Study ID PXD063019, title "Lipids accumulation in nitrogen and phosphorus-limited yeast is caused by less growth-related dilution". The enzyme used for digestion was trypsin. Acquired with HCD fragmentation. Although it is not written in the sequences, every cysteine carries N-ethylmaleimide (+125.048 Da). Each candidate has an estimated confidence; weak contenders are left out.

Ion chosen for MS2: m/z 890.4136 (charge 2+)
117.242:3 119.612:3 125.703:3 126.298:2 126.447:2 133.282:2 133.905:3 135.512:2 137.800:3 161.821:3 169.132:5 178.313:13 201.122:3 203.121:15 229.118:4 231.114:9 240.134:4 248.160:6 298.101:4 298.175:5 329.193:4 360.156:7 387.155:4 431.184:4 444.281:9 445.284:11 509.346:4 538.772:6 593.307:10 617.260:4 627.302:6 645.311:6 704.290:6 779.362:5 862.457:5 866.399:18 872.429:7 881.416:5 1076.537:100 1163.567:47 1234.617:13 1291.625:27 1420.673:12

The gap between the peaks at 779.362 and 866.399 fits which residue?
For a gap of 87.037, the match is serine (S), with residue mass 87.032.

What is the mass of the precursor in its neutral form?
M = (m/z − 1.00728) × 2 = 1778.813 Da.

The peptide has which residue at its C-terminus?
The residue is arginine (R).

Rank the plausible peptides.
MVEEGASPLSADYTGPR, confident, 99%

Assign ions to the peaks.
201.122 = internal-LS, 203.121 = a(2), 229.118 = internal-VE, 231.114 = b(2), 298.175 = internal-SPL, 329.193 = y(3), 360.156 = b(3), 538.772 = y(10)^2, 593.307 = y(5), 617.260 = b(6), 704.290 = b(7), 779.362 = y(7), 866.399 = y(8), 881.416 = precursor-H2O^2, 1076.537 = y(10), 1163.567 = y(11), 1234.617 = y(12), 1291.625 = y(13), 1420.673 = y(14)

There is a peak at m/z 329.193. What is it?
Ion: y(3). m/z: 329.193. Corresponds to the last 3 residues (GPR), charge 1+.

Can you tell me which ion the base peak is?
m/z 1076.537 corresponds to y(10), i.e. the last 10 residues (PLSADYTGPR), charge 1+.

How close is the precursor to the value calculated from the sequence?
By calculation the m/z is 890.4145, which means an error of -1.0 ppm.

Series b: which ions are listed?
b2, b3, b6 and b7.